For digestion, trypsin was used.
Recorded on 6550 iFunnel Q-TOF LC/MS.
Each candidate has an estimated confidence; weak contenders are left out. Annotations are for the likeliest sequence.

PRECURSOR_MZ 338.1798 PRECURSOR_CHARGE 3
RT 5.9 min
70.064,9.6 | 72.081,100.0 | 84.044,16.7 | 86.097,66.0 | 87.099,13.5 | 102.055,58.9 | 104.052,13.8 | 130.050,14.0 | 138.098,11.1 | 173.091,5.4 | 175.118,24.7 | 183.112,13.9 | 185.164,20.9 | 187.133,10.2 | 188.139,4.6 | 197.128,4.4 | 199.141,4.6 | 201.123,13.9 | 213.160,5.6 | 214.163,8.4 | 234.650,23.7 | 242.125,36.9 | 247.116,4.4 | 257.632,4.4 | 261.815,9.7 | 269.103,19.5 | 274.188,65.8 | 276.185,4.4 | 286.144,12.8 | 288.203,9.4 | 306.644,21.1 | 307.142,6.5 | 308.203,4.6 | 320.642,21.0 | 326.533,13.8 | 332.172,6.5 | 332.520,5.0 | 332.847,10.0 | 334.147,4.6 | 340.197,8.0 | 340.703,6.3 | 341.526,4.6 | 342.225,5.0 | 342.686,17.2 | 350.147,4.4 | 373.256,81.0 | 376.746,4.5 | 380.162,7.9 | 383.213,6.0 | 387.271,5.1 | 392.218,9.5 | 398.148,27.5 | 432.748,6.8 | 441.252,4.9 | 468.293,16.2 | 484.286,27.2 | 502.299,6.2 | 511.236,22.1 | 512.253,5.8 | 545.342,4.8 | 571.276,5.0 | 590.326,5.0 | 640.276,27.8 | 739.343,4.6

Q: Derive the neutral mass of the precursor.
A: 1011.518 Da. Working: subtract the proton mass 1.00728 from the m/z, then multiply by 3.

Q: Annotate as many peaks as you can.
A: 72.081: V immonium, 373.256: y3, 86.097: L/I immonium, 274.188: y2, 102.055: E immonium, 640.276: b5, 398.148: b3, 484.286: y4-H2O, 175.118: y1, 511.236: b4, 320.642: b5++, 269.103: b2, 84.044: E-H2O immonium, 104.052: M immonium, 87.099: L/I immonium isotope, 187.133: y3++, 332.172: parent-H2O+++, 502.299: y4, 441.252: y7++, 739.343: b6, 247.116: b4-H2O++

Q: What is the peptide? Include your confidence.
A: MHELEVVR
Probability: 90%
Other contenders: none

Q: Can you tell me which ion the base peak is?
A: What appears at m/z 72.081 is V immonium, namely the immonium ion of valine.

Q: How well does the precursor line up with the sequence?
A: The expected m/z is 338.1797, making the error +0.4 ppm.

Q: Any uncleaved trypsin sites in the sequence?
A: Zero.